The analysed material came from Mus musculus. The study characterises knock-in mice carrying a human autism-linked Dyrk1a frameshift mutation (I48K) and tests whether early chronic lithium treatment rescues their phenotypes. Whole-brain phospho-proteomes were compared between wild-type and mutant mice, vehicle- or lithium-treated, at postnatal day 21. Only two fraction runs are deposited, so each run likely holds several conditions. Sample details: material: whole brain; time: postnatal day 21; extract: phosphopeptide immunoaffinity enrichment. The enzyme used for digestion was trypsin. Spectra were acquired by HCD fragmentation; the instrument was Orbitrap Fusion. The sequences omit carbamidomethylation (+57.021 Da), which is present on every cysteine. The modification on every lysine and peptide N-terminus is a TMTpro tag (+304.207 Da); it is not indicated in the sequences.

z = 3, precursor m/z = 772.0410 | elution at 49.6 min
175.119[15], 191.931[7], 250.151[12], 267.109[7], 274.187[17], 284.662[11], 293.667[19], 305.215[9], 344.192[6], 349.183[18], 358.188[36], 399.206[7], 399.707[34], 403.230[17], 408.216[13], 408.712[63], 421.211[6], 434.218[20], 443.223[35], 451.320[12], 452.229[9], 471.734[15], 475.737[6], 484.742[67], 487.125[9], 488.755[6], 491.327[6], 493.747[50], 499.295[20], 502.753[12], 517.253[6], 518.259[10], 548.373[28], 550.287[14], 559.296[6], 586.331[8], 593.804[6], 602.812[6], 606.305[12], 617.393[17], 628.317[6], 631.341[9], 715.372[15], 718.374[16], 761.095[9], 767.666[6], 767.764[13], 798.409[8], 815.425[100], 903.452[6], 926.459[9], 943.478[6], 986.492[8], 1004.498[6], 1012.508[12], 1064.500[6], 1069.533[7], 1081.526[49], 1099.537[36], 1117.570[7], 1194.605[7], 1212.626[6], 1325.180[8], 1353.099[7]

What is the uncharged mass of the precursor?
The m/z less the proton mass (1.00728), all multiplied by 3, is 2313.101 Da.

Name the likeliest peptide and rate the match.
GHSETSTLSS[Phospho]QPSIDEVR (fairly confident, 90%) / GHSETSTLS[Phospho]SQPSIDEVR (doubtful, 10%)
Too few site-determining ions to place the modification firmly.

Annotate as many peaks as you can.
y7: 815.43
b5++: 408.71
b7-H2O++: 493.75
y10-H3PO4: 1099.54
b4++: 358.19
b6-H2O++: 443.22
b5-H2O++: 399.71
b2: 499.30
b3++: 293.67
b4-H2O++: 349.18
y2: 274.19
y3: 403.23
y6: 718.37
b4: 715.37
y1: 175.12
b8-H2O++: 550.29
y7++: 408.22
b2++: 250.15
y9-H3PO4: 1012.51
b7++: 502.75
b3-H2O++: 284.66
y4: 518.26
y8-NH3: 926.46
y5: 631.34
b6++: 452.23
tag ion: 305.22
b3: 586.33
b5-H2O: 798.41
b7-H2O: 986.49
b8: 1117.57
b9++: 602.81
b9-H2O++: 593.80
y8: 943.48
b6: 903.45
y11-H3PO4: 1212.63
b7: 1004.50
b8++: 559.30

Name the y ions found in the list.
y1, y2, y3, y4, y5, y6, y7 and y8.

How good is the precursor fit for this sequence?
The error is +8.7 ppm, given a calculated m/z of 772.0343.

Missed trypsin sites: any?
Count: 0.